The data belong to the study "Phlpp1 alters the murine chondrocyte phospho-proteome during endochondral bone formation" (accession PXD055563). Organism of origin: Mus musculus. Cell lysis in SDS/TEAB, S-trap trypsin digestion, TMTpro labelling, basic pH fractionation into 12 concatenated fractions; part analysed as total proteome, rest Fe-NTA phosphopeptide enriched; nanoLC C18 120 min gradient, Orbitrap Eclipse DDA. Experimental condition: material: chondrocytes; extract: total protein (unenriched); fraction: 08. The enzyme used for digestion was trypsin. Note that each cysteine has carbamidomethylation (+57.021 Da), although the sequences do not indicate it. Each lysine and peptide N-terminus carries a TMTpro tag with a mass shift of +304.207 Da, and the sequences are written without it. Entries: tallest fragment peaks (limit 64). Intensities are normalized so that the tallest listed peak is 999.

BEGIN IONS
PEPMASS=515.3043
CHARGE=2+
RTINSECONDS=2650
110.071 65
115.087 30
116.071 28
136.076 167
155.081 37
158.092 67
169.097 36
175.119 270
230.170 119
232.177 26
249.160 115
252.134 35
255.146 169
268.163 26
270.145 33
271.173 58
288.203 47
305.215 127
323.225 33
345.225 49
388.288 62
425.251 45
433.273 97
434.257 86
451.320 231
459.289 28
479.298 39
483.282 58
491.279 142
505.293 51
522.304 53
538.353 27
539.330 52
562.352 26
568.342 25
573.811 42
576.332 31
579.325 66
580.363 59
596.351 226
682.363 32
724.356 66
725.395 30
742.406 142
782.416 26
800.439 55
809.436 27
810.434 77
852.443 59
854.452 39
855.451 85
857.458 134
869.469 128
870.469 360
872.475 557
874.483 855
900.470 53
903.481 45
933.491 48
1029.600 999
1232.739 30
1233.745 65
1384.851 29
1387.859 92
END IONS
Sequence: EGPPGLR [99%]
Calculated mass: 1028.5939 Da; Explained intensity: 35%; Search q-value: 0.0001; Protein: Collagen alpha-2(V) chain (Col5a2, Q3U962); Organism: Mus musculus; Stretches of unproven order: none
Identified fragments:
158.092: y1-NH3
175.119: y1
271.173: y2-NH3
288.203: y2
305.215: intact tag
345.225: y3
425.251: y4-NH3
434.257: b1
491.279: b2
522.304: y5-NH3
539.330: y5
579.325: y6-NH3
596.351: y6
742.406: b5
1029.600: precursor